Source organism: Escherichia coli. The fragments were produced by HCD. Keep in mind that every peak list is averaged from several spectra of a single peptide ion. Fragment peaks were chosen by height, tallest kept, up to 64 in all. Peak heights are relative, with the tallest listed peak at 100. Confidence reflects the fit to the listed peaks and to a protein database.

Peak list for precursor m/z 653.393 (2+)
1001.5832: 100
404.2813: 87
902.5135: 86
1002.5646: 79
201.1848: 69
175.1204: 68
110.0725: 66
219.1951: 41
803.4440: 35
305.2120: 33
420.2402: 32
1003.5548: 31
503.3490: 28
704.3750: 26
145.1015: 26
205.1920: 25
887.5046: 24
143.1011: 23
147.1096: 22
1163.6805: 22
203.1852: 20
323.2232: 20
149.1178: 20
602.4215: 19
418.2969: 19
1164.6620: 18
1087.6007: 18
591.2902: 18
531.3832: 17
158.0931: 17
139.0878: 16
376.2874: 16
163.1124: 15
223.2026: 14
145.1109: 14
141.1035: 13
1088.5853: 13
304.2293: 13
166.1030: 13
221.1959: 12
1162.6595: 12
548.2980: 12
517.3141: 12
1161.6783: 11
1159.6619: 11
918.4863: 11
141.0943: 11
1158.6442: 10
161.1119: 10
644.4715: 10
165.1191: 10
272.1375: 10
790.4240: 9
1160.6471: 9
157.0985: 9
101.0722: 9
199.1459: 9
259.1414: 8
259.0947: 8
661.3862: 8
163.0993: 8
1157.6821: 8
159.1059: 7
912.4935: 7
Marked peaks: 158.0931 is y1-17; 175.1204 is y1; 272.1375 is y2-17; 305.2120 is intact tag; 376.2874 is a1; 404.2813 is b1; 503.3490 is b2; 591.2902 is y5; 602.4215 is b3; 704.3750 is y6; 803.4440 is y7; 902.5135 is y8
Peptide candidates:
1) [iTRAQ8plex]-VVVLSNTNR (0.99)
Mods: an iTRAQ 8-plex tag on the N-terminus | Formula: C49[13C]7H100N17[15N]O17 | Calculated mass: 1304.7719 Da | Cleavages seen: 5 of 8 | Protein's organism: Escherichia coli